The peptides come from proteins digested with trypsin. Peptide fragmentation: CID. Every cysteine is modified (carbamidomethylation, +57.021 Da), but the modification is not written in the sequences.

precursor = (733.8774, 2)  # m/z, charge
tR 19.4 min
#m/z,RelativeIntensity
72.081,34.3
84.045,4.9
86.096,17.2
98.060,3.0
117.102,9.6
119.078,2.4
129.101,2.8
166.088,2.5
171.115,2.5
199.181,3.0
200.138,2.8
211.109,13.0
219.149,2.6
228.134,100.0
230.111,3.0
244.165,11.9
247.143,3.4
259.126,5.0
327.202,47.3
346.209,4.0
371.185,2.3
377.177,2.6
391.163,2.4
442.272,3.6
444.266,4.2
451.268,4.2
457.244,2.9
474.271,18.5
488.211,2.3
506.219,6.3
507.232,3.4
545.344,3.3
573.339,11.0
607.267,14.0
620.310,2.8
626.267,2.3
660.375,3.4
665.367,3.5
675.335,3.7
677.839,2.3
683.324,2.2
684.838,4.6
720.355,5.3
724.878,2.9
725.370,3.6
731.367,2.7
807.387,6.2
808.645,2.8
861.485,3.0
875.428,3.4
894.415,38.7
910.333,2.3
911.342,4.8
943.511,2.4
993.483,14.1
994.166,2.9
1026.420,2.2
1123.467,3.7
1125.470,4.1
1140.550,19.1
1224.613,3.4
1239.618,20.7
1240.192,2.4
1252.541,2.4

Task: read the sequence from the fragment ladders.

Precursor at m/z 733.8774 and 2+, hence neutral mass 1465.740 Da.

With water plus a proton (19.018) as the starting point, the y ladder from the C-terminus reads:
y 377.177: +358.159 = a stretch that the mass alone does not identify
y 506.219: +129.042 = E
y 607.267: +101.048 = T
y 720.355: +113.088 = L/I
y 807.387: +87.032 = S
y 894.415: +87.028 = S
y 993.483: +99.068 = V
y 1140.550: +147.067 = F
y 1239.618: +99.068 = V
From the last y ion up to MH+: 227.13 = a gap, perhaps A + R, or L/I + N, or Q + V

b series | from N-terminus | start H+ (1.007):
b2 228.134: +227.127 = a gap, perhaps A + R, or L/I + N, or Q + V
b3 327.202: +99.068 = V
b4 474.271: +147.069 = F
b5 573.339: +99.068 = V
b6 660.375: +87.036 = S

What the steps support is (227.127 Da)VFVSSLTE(358.159 Da); they leave the rest open. Read L as L or I.

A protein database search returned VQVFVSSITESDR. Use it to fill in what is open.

- VQ: calculated 227.127, observed 227.127
- SDR: calculated 358.160, observed 358.159
The peptide's calculated mass is 1465.741 Da.

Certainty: 0.99
Ion assignments: 377.177 is y(3), 506.219 is y(4), 607.267 is y(5), 720.355 is y(6), 807.387 is y(7), 894.415 is y(8), 993.483 is y(9), 1140.550 is y(10), 1239.618 is y(11), 620.310 is y(11)²⁺, 228.134 is b(2), 327.202 is b(3), 474.271 is b(4), 573.339 is b(5), 660.375 is b(6), 488.211 is y(4)-H2O, 675.335 is y(12)-H2O²⁺, 211.109 is b(2)-NH3, 457.244 is b(4)-NH3, 200.138 is a(2), 545.344 is a(5), 724.878 is precursor-H2O²⁺, 725.370 is precursor-NH3²⁺, 219.149 is int VF-CO, 247.143 is int VF, 346.209 is int VFV, 72.081 is V immonium, 84.045 is E-H2O immonium, 86.096 is L/I immonium